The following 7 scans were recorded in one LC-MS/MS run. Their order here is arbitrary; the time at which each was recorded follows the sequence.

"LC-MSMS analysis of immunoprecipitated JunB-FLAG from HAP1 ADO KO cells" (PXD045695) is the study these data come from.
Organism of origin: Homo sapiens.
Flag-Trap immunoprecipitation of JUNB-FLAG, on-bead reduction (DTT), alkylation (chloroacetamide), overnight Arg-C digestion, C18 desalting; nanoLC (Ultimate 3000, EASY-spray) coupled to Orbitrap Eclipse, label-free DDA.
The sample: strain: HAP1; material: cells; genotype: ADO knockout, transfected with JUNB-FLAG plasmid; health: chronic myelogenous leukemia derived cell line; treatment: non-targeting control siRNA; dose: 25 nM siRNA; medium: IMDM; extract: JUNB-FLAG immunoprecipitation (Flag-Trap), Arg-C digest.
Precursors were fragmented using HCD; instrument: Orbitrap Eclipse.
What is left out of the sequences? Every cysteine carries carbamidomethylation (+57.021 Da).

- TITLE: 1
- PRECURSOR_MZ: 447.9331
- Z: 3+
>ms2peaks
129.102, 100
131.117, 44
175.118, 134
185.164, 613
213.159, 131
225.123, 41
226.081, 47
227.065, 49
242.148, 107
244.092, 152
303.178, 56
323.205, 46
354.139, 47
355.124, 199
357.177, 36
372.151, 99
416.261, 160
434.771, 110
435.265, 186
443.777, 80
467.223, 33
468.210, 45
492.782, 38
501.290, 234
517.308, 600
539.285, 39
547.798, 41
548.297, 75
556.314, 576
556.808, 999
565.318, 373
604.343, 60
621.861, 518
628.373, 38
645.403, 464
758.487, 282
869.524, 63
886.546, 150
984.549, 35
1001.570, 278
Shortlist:
* VLQDQLKTLQR - firm, 99%
Assigned peaks:
- 556.808: y9-NH3²⁺
- 185.164: a2
- 517.308: y4
- 556.314: y9-H2O²⁺
- 621.861: y10²⁺
- 645.403: y5
- 565.318: y9²⁺
- 758.487: y6
- 1001.570: y8
- 501.290: y8²⁺
- 435.265: y7-NH3²⁺
- 416.261: y3
- 244.092: int. QD
- 886.546: y7
- 175.118: y1
- 213.159: b2
- 434.771: y7-H2O²⁺
- 242.148: int. LQ
- 372.151: int. QDQ
- 443.777: y7²⁺
- 869.524: y7-NH3
- 303.178: y2
- 323.205: y5²⁺
- 628.373: y5-NH3
- 357.177: int. LQD
- 984.549: y8-NH3
RT: 31.7 min

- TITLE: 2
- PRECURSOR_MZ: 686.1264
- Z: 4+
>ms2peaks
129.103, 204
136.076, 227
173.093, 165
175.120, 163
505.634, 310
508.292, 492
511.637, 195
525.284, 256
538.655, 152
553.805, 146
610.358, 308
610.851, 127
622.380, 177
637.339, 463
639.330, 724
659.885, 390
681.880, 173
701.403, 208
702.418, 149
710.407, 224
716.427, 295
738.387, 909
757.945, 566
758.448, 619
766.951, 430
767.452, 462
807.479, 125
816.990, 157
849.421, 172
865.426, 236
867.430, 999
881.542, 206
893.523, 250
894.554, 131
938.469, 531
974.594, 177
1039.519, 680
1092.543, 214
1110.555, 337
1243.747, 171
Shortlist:
* GRDPVNPEKLLVITVATAETEGYLR - firm, 99%
Assigned peaks:
- 867.430: y7
- 738.387: y6
- 639.330: b6
- 1039.519: y9
- 758.448: b14-H2O²⁺+i
- 757.945: b14-H2O²⁺
- 938.469: y8
- 508.292: y4
- 637.339: y5
- 767.452: b14²⁺+i
- 766.951: b14²⁺
- 659.885: b12²⁺
- 1110.555: y10
- 716.427: b13²⁺
- 525.284: b5
- 893.523: b17-H2O²⁺
- 865.426: b8
- 136.076: Imm-Y
- 1092.543: y10-H2O
- 511.637: b14³⁺
- 681.880: precursor-NH3⁴⁺
- 849.421: y7-H2O
- 173.093: int. AT
- 175.120: y1
- 553.805: b10²⁺
- 807.479: b15-H2O²⁺
RT: 66.0 min

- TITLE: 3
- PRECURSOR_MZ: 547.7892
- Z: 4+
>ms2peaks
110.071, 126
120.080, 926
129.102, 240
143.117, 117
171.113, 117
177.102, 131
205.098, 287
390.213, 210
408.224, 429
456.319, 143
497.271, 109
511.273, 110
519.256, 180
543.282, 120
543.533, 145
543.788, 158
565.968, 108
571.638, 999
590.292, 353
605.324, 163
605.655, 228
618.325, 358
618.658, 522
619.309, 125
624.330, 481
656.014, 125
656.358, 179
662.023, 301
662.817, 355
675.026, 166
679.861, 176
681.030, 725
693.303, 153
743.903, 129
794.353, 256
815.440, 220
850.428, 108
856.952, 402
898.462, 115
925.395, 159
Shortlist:
* FGLGTPEKNTKAEPKAEAGSR - firm, 99%
Assigned peaks:
- 571.638: y16³⁺
- 120.080: Imm-F
- 681.030: y20³⁺
- 624.330: y18³⁺
- 408.224: y8²⁺
- 856.952: y16²⁺
- 590.292: y6
- 662.023: y19³⁺
- 205.098: b2
- 605.655: y17³⁺+i
- 815.440: y8
- 390.213: y4
- 519.256: y5
- 679.861: y13²⁺
- 605.324: y17³⁺
- 543.788: precursor-NH3⁴⁺+i
- 543.533: precursor-NH3⁴⁺
- 177.102: a2
- 743.903: y14²⁺
- 171.113: int. GL
- 143.117: int. GL-CO
- 497.271: int. PKAEA
RT: 20.6 min

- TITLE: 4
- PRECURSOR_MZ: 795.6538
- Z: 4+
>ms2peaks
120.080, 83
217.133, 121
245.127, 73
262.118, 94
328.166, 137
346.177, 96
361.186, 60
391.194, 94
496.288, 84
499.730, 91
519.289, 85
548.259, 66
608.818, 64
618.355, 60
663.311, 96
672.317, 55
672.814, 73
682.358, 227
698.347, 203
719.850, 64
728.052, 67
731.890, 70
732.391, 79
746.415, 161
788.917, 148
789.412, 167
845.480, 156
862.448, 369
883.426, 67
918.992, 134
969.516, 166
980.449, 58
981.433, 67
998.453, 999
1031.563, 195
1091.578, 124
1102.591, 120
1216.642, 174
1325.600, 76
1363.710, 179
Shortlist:
* RPLESDQGDPFTLFNVFNAWVQVKSER - firm, 99%
Assigned peaks:
- 998.453: b9
- 862.448: y14²⁺
- 682.358: y11²⁺
- 698.347: b6
- 1031.563: y8
- 1363.710: y11
- 1216.642: y10
- 789.412: y13²⁺+i
- 969.516: y16²⁺
- 746.415: y6
- 845.480: y7
- 788.917: y13²⁺
- 328.166: int. PFT-H2O
- 918.992: y15²⁺
- 1091.578: y18²⁺
- 217.133: int. PF-CO
- 1102.591: y9
- 346.177: int. PFT
- 663.311: b12-H2O²⁺
- 391.194: y3
- 262.118: int. FN
- 499.730: b9²⁺
- 519.289: y4
- 496.288: b4
- 120.080: Imm-F
- 732.391: y12²⁺+i
- 1325.600: b12-H2O
- 672.814: b12²⁺+i
- 245.127: int. PF
- 731.890: y12²⁺
- 981.433: b9-NH3
- 883.426: b8
- 728.052: y18³⁺
- 548.259: b10²⁺
- 719.850: b13-H2O²⁺
- 361.186: int. FNV
- 618.355: y5
- 980.449: b9-H2O
- 672.317: b12²⁺
RT: 68.2 min

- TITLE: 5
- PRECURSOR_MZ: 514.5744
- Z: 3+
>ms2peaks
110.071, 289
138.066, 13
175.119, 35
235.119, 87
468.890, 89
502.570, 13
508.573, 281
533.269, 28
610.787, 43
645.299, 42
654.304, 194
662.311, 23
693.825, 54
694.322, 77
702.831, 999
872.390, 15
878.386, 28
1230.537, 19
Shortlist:
* HPSWRSEETQER - firm, 99%
Assigned peaks:
- 702.831: y11²⁺
- 110.071: Imm-H
- 508.573: precursor-H2O³⁺
- 654.304: y10²⁺
- 468.890: y11³⁺
- 235.119: b2
- 694.322: y11-NH3²⁺
- 693.825: y11-H2O²⁺
- 610.787: y9²⁺
- 645.299: y10-H2O²⁺
- 175.119: y1
- 878.386: y7
- 533.269: y4
- 662.311: y5
RT: 18.0 min

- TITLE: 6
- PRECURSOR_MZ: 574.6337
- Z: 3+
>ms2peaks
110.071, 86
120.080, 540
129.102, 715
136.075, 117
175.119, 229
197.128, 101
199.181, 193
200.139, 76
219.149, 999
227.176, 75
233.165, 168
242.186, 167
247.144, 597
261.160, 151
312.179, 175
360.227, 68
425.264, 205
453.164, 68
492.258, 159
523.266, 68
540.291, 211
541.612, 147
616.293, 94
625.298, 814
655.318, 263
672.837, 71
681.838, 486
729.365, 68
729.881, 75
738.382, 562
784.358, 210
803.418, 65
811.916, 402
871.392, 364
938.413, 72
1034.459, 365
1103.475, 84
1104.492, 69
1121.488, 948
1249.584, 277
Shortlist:
* VFIIKSYSEDDIHR - firm, 99%
Assigned peaks:
- 219.149: a2
- 1121.488: y9
- 625.298: y10²⁺
- 247.144: b2
- 738.382: y12²⁺
- 120.080: Imm-F
- 681.838: y11²⁺
- 811.916: y13²⁺
- 1034.459: y8
- 871.392: y7
- 1249.584: y10
- 655.318: y5
- 175.119: y1
- 540.291: y4
- 784.358: y6
- 425.264: y3
- 199.181: int. II-CO
- 312.179: y2
- 233.165: int. FI-CO
- 242.186: int. IK
- 261.160: int. FI
- 541.612: y13³⁺
- 136.075: Imm-Y
- 616.293: y10-H2O²⁺
- 110.071: Imm-H
- 1103.475: y9-H2O
- 227.176: int. II
- 672.837: y11-H2O²⁺
- 523.266: y4-NH3
- 360.227: b3
RT: 36.5 min

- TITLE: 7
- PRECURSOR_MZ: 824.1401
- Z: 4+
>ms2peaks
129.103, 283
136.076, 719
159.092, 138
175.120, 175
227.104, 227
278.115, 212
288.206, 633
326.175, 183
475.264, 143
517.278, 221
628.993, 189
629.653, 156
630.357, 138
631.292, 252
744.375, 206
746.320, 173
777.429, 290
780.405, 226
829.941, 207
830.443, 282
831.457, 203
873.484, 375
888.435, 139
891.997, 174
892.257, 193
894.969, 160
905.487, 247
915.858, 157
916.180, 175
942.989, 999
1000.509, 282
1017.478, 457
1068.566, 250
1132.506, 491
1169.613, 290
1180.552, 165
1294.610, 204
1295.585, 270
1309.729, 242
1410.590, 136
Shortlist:
* DPRFDDLSGEYNPEVFDKTYQFLNDIR - firm, 99%
Assigned peaks:
- 942.989: y15²⁺
- 136.076: Imm-Y
- 288.206: y2
- 1132.506: b10
- 777.429: y6
- 1169.613: y9
- 830.443: y13²⁺+i
- 1295.585: b11
- 631.292: b5
- 1068.566: y8
- 905.487: y7
- 227.104: int. PE
- 780.405: y12²⁺
- 517.278: y4
- 278.115: int. YN
- 829.941: y13²⁺
- 744.375: int. PRFDDL
- 628.993: y15³⁺
- 326.175: int. PEV
- 175.120: y1
- 746.320: b6
- 888.435: y22³⁺
- 630.357: y5
RT: 66.4 min